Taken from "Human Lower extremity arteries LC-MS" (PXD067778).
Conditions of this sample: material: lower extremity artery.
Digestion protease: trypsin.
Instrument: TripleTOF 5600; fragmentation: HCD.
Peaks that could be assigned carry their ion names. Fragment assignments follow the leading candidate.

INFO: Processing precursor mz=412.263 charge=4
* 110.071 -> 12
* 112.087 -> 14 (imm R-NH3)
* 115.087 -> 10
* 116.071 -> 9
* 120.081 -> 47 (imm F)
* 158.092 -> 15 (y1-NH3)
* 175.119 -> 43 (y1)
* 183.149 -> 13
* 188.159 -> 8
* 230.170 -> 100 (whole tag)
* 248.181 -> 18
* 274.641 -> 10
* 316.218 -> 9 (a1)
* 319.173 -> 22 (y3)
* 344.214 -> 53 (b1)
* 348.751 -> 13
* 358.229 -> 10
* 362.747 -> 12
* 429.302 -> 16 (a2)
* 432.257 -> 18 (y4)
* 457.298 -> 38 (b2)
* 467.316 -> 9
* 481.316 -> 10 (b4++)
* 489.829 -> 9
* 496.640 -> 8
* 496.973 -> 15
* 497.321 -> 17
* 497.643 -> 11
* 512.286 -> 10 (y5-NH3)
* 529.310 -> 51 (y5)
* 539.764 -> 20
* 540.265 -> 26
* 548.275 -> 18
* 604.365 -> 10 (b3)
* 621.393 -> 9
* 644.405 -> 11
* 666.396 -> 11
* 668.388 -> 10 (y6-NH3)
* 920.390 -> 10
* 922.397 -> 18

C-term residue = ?
Arginine, symbol R.

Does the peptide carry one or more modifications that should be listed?
Yes. What should be reported: a TMT 6/10/11-plex tag on the N-terminus and a TMT 6/10/11-plex tag on K4.

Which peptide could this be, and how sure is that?
(tmt)-NIFK(tmt)RPLGSR
Match probability: 0.99
Other possibilities: n/a